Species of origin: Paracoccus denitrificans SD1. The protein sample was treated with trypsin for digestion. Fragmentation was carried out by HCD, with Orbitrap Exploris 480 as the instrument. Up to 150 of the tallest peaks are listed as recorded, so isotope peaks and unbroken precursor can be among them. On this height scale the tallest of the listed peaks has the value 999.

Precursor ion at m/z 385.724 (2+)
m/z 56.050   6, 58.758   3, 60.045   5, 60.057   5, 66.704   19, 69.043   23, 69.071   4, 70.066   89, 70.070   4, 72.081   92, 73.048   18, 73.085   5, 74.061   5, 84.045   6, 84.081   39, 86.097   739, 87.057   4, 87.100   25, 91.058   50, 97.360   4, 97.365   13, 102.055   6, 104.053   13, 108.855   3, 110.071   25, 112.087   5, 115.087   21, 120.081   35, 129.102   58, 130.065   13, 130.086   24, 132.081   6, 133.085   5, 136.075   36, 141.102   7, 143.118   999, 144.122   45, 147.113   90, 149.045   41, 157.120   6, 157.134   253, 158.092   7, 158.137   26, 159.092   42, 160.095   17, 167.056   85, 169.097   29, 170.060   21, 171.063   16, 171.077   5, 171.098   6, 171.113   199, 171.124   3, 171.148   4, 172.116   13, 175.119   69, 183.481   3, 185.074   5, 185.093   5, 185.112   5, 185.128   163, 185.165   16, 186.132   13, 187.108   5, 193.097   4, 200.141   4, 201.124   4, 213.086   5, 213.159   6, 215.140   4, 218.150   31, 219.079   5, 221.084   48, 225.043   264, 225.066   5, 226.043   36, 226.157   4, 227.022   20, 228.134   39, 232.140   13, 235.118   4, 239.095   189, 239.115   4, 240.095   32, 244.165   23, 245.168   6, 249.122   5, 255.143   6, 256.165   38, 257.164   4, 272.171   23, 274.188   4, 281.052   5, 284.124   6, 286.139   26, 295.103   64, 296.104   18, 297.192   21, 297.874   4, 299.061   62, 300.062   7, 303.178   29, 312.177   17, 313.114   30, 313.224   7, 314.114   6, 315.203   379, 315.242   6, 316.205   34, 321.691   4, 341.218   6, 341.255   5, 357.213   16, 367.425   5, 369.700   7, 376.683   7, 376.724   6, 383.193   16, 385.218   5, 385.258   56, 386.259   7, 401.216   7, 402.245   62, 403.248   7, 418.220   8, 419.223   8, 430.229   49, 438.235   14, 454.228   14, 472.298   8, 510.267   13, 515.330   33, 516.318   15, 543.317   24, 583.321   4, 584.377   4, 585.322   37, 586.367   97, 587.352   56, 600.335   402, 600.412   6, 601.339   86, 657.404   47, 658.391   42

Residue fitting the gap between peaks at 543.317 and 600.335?
Peak-to-peak difference 57.018; matches glycine (G), residue mass 57.021.

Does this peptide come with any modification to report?
Negative.

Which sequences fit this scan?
{"GLGLDPAK": "99%"}

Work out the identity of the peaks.
143.12 is a(2) | 86.10 is L/I immonium | 600.34 is y(6) | 315.20 is y(3) | 171.11 is b(2) | 147.11 is y(1) | 70.07 is P immonium | 601.34 is y(6) M+1 | 129.10 is y(1)-H2O | 430.23 is y(4) | 144.12 is a(2) M+1 | 228.13 is b(3) | 84.08 is K-NH3 immonium | 316.21 is y(3) M+1 | 218.15 is y(2) | 169.10 is int PA | 286.14 is int GLD | 87.10 is L/I immonium M+1 | 130.09 is y(1)-NH3 | 543.32 is y(5) | 297.19 is y(3)-H2O | 357.21 is y(7)²⁺ | 383.19 is int GLDP | 438.24 is b(5)-H2O | 172.12 is b(2) M+1 | 141.10 is int PA-CO | 313.22 is a(4) | 284.12 is int DPA | 341.22 is b(4) | 185.09 is int DP-CO | 213.09 is int DP | 200.14 is a(3) | 201.12 is y(2)-NH3

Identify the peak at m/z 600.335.
m/z: 600.335 | Ion: y(6) | Description: the last 6 residues (GLDPAK), charge 1+

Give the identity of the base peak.
mz=143.118; ion=a(2); description=the first 2 residues (GL), charge 1+, minus CO

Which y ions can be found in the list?
y1, y2, y3, y4, y5, y6 and y7.